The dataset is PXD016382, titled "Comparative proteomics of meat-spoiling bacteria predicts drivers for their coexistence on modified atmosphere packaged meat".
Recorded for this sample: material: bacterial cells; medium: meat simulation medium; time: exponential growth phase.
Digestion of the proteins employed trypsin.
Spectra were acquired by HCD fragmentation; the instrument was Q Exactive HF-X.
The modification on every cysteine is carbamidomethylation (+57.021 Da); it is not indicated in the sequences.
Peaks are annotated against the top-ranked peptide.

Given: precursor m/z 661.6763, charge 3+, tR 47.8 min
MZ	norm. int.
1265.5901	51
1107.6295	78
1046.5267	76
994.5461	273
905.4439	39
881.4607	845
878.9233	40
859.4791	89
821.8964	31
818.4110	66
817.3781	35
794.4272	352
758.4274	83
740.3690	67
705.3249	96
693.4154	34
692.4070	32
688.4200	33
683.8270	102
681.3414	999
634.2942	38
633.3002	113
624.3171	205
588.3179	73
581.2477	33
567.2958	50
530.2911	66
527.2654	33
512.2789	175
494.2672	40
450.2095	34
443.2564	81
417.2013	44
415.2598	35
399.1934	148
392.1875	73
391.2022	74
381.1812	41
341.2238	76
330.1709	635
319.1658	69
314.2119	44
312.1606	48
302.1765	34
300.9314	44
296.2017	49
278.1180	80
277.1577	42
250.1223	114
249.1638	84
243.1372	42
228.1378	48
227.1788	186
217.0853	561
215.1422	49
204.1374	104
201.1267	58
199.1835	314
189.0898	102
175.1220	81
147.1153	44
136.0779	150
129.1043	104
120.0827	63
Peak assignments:
147.1153,y1 +K
204.1374,y2 +G
319.1658,y3 +N[Deamidated]
450.2095,y4 +M
581.2477,y5 +M
817.3781,y7 +HV
527.2654,y9++ +HV
1265.5901,y11 +PD
633.3002,y11++
683.8270,y12++ +T
740.3690,y13++ +I
821.8964,y14++ +Y
878.9233,y15++ +N
227.1788,b2 +LL
341.2238,b3 +N
129.1043,y1-H2O
199.1835,a2
136.0779,Y immonium
Ranked matches:
1. LLNYITPDHVHVMMN[Deamidated]GK, probability 98%
Formula: C88H139N23O25S2
Bonds covered: 12 of 16
Observed mass: 1982.007 Da